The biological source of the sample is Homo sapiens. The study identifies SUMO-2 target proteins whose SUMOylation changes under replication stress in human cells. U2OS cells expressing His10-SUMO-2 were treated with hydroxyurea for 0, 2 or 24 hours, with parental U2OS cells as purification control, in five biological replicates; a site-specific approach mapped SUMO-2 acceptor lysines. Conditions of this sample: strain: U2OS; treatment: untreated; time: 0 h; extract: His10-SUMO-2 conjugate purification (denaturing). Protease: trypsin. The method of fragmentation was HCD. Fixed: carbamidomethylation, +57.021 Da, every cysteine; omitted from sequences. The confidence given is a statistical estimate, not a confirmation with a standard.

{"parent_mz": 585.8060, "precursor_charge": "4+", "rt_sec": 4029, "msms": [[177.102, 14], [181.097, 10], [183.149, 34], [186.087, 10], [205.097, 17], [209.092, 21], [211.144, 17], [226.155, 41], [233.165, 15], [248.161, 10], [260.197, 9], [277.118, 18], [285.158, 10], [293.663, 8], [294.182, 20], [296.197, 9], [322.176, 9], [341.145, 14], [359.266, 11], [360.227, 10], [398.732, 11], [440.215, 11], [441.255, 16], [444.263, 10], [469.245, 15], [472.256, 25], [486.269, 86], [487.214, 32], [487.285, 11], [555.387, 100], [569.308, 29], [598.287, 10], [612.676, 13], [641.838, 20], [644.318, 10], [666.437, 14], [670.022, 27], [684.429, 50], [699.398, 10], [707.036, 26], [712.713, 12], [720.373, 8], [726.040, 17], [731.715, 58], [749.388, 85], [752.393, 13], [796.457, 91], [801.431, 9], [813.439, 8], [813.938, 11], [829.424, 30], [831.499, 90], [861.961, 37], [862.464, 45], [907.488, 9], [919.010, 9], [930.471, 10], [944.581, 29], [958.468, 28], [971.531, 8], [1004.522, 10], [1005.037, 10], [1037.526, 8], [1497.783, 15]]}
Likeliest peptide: FGQGDLPKPINSDFRSVFSTK (99%)
Error: +1.7 ppm | Matched intensity: 32% | Protein: E3 SUMO-protein ligase RanBP2 (RANBP2, P49792) | Protein positions: 1459-1479 | Measured neutral mass: 2339.195 Da | Stretches of unproven order: G4-D5, P9-I10, N11-D13, F14-S19, T20-K21
Peak identities: 248.161 = y2 | 971.531 = y8 | 486.269 = y8 2+ | 644.318 = y11 2+ | 1497.783 = y13 | 749.388 = y13 2+ | 813.439 = y14 2+ | 861.961 = y15 2+ | 612.676 = y16 3+ | 1004.522 = y18 2+ | 670.022 = y18 3+ | 712.713 = y19 3+ | 731.715 = y20 3+ | 205.097 = b2 | 177.102 = a2 | 813.938 = y14 2+ iso1 | 862.464 = y15 2+ iso1
Likely co-fragmented peptide: GPVFAPPYEPLPENVK (3+, m/z 585.31): 360.227 = y3 | 472.256 = b5 | 569.308 = b6 | 796.457 = y7 | 829.424 = b8 | 958.468 = b9